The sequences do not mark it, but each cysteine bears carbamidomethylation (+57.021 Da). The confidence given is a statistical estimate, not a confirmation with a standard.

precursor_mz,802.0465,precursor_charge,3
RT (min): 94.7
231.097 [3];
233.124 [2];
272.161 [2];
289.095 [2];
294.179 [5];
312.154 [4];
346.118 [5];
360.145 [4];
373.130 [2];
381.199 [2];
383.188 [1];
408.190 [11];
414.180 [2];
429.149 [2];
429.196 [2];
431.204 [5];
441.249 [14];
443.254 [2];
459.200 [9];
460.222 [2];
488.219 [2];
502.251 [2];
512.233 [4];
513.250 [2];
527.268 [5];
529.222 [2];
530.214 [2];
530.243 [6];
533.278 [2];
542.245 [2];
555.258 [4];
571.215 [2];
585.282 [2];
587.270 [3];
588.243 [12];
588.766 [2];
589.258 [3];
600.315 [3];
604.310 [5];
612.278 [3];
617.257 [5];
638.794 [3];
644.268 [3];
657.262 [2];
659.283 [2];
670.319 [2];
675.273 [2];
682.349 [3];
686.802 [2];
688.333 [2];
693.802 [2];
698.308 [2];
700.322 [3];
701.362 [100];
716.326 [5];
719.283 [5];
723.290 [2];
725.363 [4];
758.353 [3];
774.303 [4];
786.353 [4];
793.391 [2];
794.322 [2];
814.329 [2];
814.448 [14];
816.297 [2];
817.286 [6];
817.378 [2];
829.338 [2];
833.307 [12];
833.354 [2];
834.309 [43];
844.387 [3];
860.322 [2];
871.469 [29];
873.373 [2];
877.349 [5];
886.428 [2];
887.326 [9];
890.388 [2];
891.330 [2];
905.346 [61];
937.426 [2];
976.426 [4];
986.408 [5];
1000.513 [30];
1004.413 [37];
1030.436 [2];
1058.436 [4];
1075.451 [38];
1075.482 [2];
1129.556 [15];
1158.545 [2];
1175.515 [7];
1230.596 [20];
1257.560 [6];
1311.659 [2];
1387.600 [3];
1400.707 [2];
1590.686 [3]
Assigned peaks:
m/z 294.18: y(2) +FK
m/z 441.25: y(3) +F
m/z 604.31: y(4) +Y
m/z 701.36: y(5) +P
m/z 814.45: y(6) +I
m/z 871.47: y(7) +G
m/z 1000.51: y(8) +E
m/z 1129.56: y(9) +E
m/z 1230.60: y(10) +T
m/z 1400.71: y(12) +AV
m/z 289.10: b(2) +CQ
m/z 346.12: b(3) +G
m/z 459.20: b(4) +I
m/z 588.24: b(5) +E
m/z 719.28: b(6) +M
m/z 834.31: b(7) +D
m/z 905.35: b(8) +A
m/z 1004.41: b(9) +V
m/z 1075.45: b(10) +A
m/z 1590.69: b(15)
m/z 1311.66: y(11)-H2O
m/z 571.22: b(5)-NH3
m/z 816.30: b(7)-H2O
m/z 817.29: b(7)-NH3
m/z 986.41: b(9)-H2O
m/z 1257.56: b(12)-H2O
m/z 431.20: a(4)
m/z 877.35: a(8)
m/z 976.43: a(9)
m/z 231.10: internal TE
m/z 272.16: internal AVT
m/z 408.19: internal PYF
m/z 429.20: internal EEGI
m/z 555.26: internal PYFF
What it could be:
  CQGIEMDAVAVTEEGIPYFFK (0.99)
Formula: C108H162N24O34S2
Mass error: +2.1 ppm
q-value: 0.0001
Residues the ladder does not order: C1-Q2, F20-K21

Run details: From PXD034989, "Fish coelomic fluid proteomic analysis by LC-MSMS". Peptides were generated by digestion with trypsin. Tandem mass spectra were obtained on timsTOF Pro.